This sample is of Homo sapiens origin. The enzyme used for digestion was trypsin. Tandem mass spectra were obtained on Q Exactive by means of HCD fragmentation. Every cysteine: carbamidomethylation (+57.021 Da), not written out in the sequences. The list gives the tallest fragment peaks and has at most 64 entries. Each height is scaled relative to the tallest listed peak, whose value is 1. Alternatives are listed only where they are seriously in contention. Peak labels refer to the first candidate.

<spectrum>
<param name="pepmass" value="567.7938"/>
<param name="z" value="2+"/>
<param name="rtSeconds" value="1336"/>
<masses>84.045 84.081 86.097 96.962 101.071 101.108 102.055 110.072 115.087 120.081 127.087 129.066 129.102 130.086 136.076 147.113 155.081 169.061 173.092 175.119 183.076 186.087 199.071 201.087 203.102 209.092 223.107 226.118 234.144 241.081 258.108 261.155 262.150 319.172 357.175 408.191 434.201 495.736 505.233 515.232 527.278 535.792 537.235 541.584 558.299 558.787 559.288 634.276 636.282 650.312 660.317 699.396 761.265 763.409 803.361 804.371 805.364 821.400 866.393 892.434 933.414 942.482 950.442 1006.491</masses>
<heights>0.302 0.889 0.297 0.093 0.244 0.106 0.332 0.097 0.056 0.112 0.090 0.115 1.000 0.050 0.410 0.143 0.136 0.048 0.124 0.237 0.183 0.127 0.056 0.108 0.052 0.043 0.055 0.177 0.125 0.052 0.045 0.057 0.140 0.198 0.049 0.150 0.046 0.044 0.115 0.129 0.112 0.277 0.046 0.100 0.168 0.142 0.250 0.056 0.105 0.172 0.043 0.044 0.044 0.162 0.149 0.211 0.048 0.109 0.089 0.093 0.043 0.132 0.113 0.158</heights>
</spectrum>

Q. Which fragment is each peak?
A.
147.113: y1 +K
261.155: y2 +N
408.191: y3 +M(ox)
537.235: y4 +E
650.312: y5 +L
763.409: y6 +I
892.434: y7 +E
1006.491: y8 +N
129.102: y1-H2O
130.086: y1-NH3
226.118: b2-NH3
101.108: a1
535.792: parent-CH4SO²⁺
558.787: parent-H2O²⁺
559.288: parent-NH3²⁺
357.175: internal NEI
84.045: imm E-H2O
84.081: imm K-NH3
86.097: imm L/I
102.055: imm E

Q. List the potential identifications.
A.
- KNEILEM(ox)NK [99%]

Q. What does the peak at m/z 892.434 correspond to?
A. Ion: y7. m/z: 892.434. Corresponds to the last 7 residues (EILEMNK), charge 1+.

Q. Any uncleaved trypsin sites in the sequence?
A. The enzyme failed to cut after K1, giving a count of 1.

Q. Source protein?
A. Keratin, type II cuticular Hb2 (KRT82, Q9NSB4), residues 333 to 341.

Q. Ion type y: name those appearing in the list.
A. y1, y2, y3, y4, y5, y6, y7 and y8.